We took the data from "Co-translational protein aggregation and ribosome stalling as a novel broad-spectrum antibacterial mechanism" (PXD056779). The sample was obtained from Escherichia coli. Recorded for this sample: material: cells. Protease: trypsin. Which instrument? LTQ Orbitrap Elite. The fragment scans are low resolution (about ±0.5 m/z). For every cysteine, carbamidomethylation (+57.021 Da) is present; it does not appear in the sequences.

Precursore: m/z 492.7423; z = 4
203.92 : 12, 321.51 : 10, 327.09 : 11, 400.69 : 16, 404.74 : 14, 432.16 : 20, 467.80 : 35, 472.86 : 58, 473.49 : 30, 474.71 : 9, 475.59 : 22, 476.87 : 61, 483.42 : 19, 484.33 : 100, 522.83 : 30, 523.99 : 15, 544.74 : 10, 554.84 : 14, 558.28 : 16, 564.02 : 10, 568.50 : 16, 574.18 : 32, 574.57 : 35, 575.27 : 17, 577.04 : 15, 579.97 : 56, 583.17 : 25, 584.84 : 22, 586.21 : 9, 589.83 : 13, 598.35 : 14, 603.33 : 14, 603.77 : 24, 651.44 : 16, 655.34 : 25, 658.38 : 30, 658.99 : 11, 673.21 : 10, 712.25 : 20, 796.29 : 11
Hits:
1. CAGINHM[Oxidation]AFYLELERK: 99%
Formula: C86H134N24O25S2 | Calculated mass: 1966.9393 Da | Matched intensity: 19% | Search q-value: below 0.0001 | Source protein: Alpha-galactosidase (melA, P06720) | Measured neutral mass: 1966.940 Da | Order not fixed by the main ion series: C1-A2, G3-H6, A8-E12, E14-K16
Matched peaks: 327.09 is b6(2+), 400.69 is b7(2+), 432.16 is y3, 579.97 is y14(3+), 584.84 is y9(2+), 658.38 is y10(2+), 712.25 is b12(2+)